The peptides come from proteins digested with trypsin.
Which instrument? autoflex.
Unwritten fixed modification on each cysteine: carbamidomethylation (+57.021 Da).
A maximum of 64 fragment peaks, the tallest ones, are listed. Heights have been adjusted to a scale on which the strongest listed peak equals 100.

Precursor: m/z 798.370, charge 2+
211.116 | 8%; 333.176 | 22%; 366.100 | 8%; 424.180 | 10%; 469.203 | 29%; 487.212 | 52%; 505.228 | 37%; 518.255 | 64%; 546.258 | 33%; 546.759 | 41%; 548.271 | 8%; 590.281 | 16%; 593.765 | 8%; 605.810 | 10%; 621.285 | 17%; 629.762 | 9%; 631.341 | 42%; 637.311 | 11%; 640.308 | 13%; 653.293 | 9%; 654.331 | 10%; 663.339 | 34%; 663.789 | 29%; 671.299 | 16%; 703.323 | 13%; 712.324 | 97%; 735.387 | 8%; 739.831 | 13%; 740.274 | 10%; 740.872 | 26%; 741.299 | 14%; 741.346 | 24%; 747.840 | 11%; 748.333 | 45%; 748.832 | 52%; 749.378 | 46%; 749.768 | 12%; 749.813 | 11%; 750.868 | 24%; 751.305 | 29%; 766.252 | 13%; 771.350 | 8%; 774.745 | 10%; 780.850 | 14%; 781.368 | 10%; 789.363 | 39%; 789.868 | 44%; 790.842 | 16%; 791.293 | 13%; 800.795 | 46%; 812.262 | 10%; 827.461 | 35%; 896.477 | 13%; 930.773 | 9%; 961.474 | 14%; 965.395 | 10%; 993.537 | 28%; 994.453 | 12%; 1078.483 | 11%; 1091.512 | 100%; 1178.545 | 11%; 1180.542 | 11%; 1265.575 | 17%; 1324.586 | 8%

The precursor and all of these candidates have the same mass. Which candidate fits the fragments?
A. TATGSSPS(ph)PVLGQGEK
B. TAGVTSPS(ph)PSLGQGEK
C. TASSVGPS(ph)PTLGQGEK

Option A, TATGSSPS(ph)PVLGQGEK.

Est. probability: 99%
Peak assignments: 1091.512 (y10) | 712.324 (y14 2+) | 518.255 (y5) | 487.212 (b6-H2O) | 749.378 (p-H3PO4 2+) | 789.868 (p-H2O 2+ 13C) | 631.341 (y6) | 546.759 (y10 2+ 13C) | 789.363 (p-H2O 2+) | 505.228 (b6) | 827.461 (y8) | 663.339 (y14-H3PO4 2+) | 546.258 (y10 2+) | 993.537 (y10-H3PO4) | 333.176 (y3) | 1265.575 (y12) | 671.299 (b8-H3PO4) | 703.323 (y14-H2O 2+) | 896.477 (y9-H3PO4) | 994.453 (y9) | 1178.545 (y11) | 747.840 (y15 2+) | 1078.483 (b11) | 965.395 (b10) | 653.293 (y13-NH3 2+)